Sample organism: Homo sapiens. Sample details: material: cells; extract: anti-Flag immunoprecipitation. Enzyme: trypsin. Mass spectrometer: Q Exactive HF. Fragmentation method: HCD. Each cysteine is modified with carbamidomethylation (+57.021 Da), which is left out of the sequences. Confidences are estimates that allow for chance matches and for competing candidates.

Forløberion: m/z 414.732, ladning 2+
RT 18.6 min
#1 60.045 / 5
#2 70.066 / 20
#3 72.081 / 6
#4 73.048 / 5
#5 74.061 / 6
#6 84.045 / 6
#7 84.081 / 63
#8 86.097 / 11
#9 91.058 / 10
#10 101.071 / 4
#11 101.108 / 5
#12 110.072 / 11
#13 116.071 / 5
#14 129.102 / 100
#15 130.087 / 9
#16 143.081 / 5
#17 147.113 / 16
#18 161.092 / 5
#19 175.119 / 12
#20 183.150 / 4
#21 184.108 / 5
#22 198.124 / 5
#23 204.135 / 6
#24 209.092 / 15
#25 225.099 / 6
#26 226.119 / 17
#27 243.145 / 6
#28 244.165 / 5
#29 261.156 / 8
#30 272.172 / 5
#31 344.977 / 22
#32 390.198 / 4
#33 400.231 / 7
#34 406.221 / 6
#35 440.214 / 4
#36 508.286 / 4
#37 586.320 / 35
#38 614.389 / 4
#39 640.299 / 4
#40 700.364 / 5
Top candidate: KNPVQDK, 0.70; else NKPLDNK, 0.20
Observed mass: 827.449 Da
Peak labels (best match): imm P at 70.066 | imm V at 72.081 | imm Q-NH3 at 84.045 | imm K-NH3 at 84.081 | imm Q at 101.071 | a1 at 101.108 | y1-H2O at 129.102 | y1-NH3 at 130.087 | y1 at 147.113 | b2-NH3 at 226.119 | b2 at 243.145 | y3 at 390.198 | precursor-NH3^2+ at 406.221 | internal PVQD at 440.214 | y5 at 586.320 | y6 at 700.364